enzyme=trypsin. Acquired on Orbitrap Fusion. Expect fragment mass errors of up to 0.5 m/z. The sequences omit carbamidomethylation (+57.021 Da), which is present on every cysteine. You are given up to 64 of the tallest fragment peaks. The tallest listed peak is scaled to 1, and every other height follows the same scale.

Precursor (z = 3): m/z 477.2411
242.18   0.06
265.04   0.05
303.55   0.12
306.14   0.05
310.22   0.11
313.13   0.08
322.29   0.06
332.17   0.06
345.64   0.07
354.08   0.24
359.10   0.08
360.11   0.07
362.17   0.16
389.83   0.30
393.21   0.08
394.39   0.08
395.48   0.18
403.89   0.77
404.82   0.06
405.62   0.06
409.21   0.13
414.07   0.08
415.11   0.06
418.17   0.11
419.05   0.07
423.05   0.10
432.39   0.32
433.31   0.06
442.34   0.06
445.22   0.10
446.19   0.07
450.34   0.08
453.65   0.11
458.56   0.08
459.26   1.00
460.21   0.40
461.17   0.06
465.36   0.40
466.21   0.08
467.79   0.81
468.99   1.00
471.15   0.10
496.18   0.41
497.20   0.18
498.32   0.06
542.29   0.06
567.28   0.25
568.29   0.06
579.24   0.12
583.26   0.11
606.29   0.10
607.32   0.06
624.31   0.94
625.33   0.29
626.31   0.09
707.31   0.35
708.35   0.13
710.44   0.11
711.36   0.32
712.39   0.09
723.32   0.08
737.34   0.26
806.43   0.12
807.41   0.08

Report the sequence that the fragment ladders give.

The precursor at m/z 477.2411, charge 3+, has a neutral mass of 1428.701 Da.

y fragments, read from the C-terminus, starting with one water and one proton (19.018):
y2 322.29: +303.27 = a mass that would fit F + R, or M(+15.99) + R
y3 409.21: +86.92 = S
y4 496.18: +86.97 = S
y5 567.28: +71.10 = A
y6 624.31: +57.03 = G
y7 723.32: +99.01 = V
Last y -> MH+ (whole peptide): 706.39 = a stretch that the mass alone does not identify

The b ions, taken from the N-terminus, build up from a proton (1.007):
b2 265.04: +264.03 = a mass that would fit T + Y
b3 393.21: +128.17 = K/Q
b4 450.34: +57.13 = G
b5 579.24: +128.90 = E
b6 707.31: +128.07 = K/Q
b7 806.43: +99.12 = V

Sequence with mass gaps: (264.03 Da)(K/Q)GE(K/Q)VGASS(303.27 Da).

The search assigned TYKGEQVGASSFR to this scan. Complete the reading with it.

- TY: calculated 264.111, observed 264.03
- FR: calculated 303.170, observed 303.27
The whole peptide comes to 1428.700 Da, against 1428.701 measured.

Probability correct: 99%
Ions assigned: 322.29 y2+ | 409.21 y3+ | 496.18 y4+ | 567.28 y5+ | 624.31 y6+ | 723.32 y7+ | 362.17 y7++ | 583.26 y11++ | 265.04 b2+ | 393.21 b3+ | 450.34 b4+ | 579.24 b5+ | 707.31 b6+ | 354.08 b6++ | 806.43 b7+ | 403.89 b7++ | 432.39 b8++ | 467.79 b9++ | 606.29 y6-H2O+ | 497.20 y4+ 13C | 568.29 y5+ 13C | 625.33 y6+ 13C | 708.35 b6+ 13C | 807.41 b7+ 13C